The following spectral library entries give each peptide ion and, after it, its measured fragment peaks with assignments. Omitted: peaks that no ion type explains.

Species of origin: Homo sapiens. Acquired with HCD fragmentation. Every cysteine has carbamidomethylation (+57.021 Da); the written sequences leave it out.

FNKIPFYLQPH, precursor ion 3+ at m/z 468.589
110.072:8 [imm(H)];
120.081:100 [imm(F)];
136.076:45 [imm(Y)];
156.077:24 [y1];
226.120:10 [int. QP];
235.120:28 [y2-H2O];
243.147:10 [b4-H2O++];
253.130:88 [y2];
262.120:9 [b2];
356.230:16 [int. NKI];
363.179:15 [y3-H2O];
364.162:20 [y3-NH3];
381.190:9 [y3];
390.215:11 [b3];
408.194:10 [int. PFY];
451.233:16 [y7++];
485.290:11 [b4-H2O];
494.274:29 [y4];
503.300:29 [b4];
576.314:11 [b9++];
600.352:13 [b5];
657.338:44 [y5];
747.424:20 [b6];
901.460:30 [y7];
910.484:9 [b7]
ID confidence: 99%

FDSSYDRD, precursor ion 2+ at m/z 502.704
120.081:93 [imm(F)];
136.076:2 [imm(Y)];
235.109:29 [a2];
263.104:27 [b2];
273.118:2 [y2-NH3];
290.147:19 [y2];
405.174:8 [y3];
568.239:20 [y4];
655.271:21 [y5];
724.290:5 [y6-H2O];
742.302:100 [y6];
839.319:14 [y7-H2O];
857.330:37 [y7]
ID confidence: 99%